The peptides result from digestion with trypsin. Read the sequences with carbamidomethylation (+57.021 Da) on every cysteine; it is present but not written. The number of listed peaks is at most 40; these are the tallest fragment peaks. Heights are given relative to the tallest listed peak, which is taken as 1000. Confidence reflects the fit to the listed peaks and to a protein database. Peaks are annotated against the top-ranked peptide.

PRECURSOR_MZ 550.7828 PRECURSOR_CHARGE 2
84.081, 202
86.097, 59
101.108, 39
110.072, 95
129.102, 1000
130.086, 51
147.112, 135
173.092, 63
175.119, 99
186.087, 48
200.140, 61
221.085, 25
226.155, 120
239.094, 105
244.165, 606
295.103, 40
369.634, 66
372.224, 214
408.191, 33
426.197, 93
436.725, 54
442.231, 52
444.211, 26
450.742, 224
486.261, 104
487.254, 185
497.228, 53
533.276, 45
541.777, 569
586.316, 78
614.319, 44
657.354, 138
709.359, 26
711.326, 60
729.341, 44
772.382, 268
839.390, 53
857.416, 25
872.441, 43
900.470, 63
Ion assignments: 147.112 [y1 +K]; 244.165 [y2 +P]; 372.224 [y4 +GA]; 487.254 [y5 +D]; 586.316 [y6 +V]; 657.354 [y7 +A]; 772.382 [y8 +D]; 900.470 [y9 +K]; 450.742 [y9++]; 486.261 [y10++ +A]; 444.211 [b4]; 614.319 [b6 +AV]; 729.341 [b7 +D]; 129.102 [y1-H2O]; 130.086 [y1-NH3]; 226.155 [y2-H2O]; 442.231 [y9-NH3++]; 426.197 [b4-H2O]; 497.228 [b5-H2O]; 711.326 [b7-H2O]; 839.390 [b9-H2O]; 173.092 [a2]; 541.777 [parent-H2O++]; 200.140 [internal-AK]; 84.081 [immonium K-NH3]; 101.108 [immonium K]
Proposed peptides: {"EAKDAVDGAPK": 0.99}
Monoisotopic mass: 1099.5510 Da
Bonds covered: 9 of 10
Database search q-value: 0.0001
Stretches of unproven order: G8-A9